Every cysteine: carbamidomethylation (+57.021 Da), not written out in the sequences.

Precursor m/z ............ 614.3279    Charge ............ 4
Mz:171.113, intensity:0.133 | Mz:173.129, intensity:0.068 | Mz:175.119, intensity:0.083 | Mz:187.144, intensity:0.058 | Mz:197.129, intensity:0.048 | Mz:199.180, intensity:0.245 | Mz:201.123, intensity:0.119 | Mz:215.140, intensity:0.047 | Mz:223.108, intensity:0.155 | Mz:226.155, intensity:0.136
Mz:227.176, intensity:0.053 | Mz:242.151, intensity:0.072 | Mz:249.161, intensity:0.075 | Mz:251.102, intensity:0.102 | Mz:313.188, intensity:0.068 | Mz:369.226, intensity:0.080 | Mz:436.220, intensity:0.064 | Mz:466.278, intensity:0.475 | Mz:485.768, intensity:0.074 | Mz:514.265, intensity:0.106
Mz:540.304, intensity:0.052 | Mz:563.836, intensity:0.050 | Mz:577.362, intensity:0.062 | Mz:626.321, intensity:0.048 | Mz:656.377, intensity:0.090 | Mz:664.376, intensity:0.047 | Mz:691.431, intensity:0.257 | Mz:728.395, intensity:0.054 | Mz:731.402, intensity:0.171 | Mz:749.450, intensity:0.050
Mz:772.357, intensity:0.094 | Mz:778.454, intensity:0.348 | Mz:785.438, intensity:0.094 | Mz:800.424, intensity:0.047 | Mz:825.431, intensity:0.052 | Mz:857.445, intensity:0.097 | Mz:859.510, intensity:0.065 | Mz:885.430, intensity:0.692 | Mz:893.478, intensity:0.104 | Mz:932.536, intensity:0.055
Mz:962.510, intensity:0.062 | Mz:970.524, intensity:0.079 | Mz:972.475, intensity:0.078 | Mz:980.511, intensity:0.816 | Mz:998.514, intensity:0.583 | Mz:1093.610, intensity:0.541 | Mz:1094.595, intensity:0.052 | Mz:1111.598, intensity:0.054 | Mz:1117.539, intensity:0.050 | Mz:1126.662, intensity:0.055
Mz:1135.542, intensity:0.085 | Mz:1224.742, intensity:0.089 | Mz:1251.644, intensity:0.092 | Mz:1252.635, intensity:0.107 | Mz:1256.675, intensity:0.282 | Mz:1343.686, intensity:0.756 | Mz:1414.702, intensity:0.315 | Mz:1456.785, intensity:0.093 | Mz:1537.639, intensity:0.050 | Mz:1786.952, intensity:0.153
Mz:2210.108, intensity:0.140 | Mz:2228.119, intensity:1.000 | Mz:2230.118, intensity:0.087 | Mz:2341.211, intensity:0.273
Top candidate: LLEERDELISYISDSPKPPPR (confident, 99%)
Mods: none
Chemical formula: C109H176N28O36
Mass error: +0.9 ppm
Explained intensity: 73%
Bond coverage: 14 of 20
Protein's organism: Candida albicans
Observed mass: 2453.282 Da
Peaks accounted for: {"internal IS-CO": 173.129, "y1+": 175.119, "a2+": 199.180, "internal IS": 201.123, "internal SY-CO": 223.108, "internal PK": 226.155, "b2+": 227.176, "internal SY": 251.102, "y3+": 369.226, "y4+": 466.278, "internal RDEL": 514.265, "y6+": 691.431, "y7+": 778.454, "y14++": 785.438, "b7+": 885.430, "y8+": 893.478, "y9-H2O+": 962.510, "a8+": 970.524, "y9+": 980.511, "b8+": 998.514, "y10+": 1093.610, "b9+": 1111.598, "y11+": 1256.675, "y12+": 1343.686, "y13+": 1456.785, "y19-H2O+": 2210.108, "y19+": 2228.119, "y20+": 2341.211}
Another precursor seems to contribute: VAAAIYGDFYLHSTIAK (3+), giving b2+ 171.113, b3+ 242.151, b4+ 313.188, y6+ 656.377, y11+ 1251.644, y12+ 1414.702

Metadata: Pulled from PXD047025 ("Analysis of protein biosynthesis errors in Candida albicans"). Biological source: Candida albicans. Sample conditions: strain: T0; genotype: wild type; material: cells; medium: YPD; time: exponential phase (OD 1.0-1.5). The digestion used trypsin. The measurements were made on Q Exactive.